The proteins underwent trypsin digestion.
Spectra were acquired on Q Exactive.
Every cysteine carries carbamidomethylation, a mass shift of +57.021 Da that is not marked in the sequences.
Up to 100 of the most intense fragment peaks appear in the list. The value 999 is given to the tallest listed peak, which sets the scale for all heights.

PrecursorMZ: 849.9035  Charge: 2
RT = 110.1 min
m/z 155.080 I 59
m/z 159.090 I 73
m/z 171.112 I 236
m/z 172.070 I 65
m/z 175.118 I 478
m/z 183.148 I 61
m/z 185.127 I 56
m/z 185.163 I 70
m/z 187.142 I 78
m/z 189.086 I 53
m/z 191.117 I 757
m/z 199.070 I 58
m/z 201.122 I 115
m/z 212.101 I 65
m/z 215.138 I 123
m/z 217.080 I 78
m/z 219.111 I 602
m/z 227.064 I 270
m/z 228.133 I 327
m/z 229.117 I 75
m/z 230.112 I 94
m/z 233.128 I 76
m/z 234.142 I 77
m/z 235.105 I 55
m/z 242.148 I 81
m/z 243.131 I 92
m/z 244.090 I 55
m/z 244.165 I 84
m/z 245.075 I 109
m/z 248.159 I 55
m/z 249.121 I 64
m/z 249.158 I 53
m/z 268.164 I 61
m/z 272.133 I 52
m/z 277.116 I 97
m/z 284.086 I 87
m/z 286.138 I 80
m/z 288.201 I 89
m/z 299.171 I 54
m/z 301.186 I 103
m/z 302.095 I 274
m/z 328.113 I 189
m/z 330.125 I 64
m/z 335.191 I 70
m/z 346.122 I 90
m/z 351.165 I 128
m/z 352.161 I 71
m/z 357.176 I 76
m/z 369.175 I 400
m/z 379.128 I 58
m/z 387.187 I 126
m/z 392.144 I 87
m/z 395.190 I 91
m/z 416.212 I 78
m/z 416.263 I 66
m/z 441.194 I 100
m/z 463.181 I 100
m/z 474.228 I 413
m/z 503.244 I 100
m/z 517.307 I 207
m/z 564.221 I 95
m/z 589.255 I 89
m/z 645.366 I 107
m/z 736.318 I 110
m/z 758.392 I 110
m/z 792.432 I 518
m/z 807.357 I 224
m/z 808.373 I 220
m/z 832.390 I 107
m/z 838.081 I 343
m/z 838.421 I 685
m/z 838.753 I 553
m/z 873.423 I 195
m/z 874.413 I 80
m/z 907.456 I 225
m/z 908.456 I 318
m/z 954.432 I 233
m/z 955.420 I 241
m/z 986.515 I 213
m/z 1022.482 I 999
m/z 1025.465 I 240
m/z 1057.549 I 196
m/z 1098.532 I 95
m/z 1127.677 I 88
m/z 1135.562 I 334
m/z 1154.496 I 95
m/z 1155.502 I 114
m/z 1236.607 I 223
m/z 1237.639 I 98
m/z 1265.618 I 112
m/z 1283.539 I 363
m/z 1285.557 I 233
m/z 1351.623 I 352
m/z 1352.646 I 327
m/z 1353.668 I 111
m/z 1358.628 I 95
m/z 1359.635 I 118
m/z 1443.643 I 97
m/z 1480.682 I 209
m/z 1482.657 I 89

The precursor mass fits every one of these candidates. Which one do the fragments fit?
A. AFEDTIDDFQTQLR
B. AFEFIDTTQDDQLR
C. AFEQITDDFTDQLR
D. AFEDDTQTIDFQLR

Option A, AFEDTIDDFQTQLR. Count of matched b and y ions: 16 for A, 7 for B, 7 for C and 9 for D.

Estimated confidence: near certain
Assignments: 175.118 y1+ | 191.117 a2+ | 219.111 b2+ | 288.201 y2+ | 328.113 EDT-H2O internal | 346.122 EDT internal | 392.144 FED internal | 416.263 y3+ | 463.181 b4+ | 517.307 y4+ | 564.221 b5+ | 645.366 y5+ | 792.432 y6+ | 907.456 y7+ | 1022.482 y8+ | 1135.562 y9+ | 1236.607 y10+ | 1283.539 b11+ | 1351.623 y11+ | 1480.682 y12+